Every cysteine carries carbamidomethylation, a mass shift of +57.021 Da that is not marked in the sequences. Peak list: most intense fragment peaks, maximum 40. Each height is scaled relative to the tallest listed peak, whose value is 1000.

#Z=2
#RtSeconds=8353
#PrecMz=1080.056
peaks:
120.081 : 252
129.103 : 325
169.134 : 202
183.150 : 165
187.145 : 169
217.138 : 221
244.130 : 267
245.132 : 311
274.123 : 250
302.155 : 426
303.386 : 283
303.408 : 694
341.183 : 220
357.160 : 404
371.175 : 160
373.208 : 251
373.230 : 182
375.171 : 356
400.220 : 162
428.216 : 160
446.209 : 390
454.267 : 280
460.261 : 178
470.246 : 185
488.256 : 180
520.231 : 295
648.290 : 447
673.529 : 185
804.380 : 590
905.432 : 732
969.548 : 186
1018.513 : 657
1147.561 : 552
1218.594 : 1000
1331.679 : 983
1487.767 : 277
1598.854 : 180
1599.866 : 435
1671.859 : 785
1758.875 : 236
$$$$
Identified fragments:
520.231: y5
648.290: y6 +Q
804.380: y8 +GV
905.432: y9 +T
1018.513: y10 +L
1147.561: y11 +E
1218.594: y12 +A
1331.679: y13 +L
1487.767: y15 +GV
1671.859: y17 +PS
1758.875: y18 +S
245.132: b2 +LM
302.155: b3 +G
488.256: b5 +VS
470.246: b5-H2O
217.138: a2
460.261: a5
244.130: internal-GVS
341.183: internal-GVSP
375.171: internal-MGVS
454.267: internal-PSGVL
Best hit: LMGVSPSGVLAELTGVQGGCAR
Confidence: 99%
Modifications: only the fixed ones | Chemical formula: C90H155N27O30S2 | Theoretical neutral mass: 2158.0875 Da | Backbone bonds with an ion: 13 of 21 | Neutral mass: 2158.097 Da | Specificity: one end was not made by the enzyme | Order not fixed by the main ion series: L1-M2, P6-S7, G8-V9, G15-V16, G18-R22

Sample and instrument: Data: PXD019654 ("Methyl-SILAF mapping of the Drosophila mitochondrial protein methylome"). The sample analysed here came from Drosophila melanogaster. The protease here was trypsin. Fragmentation type: HCD.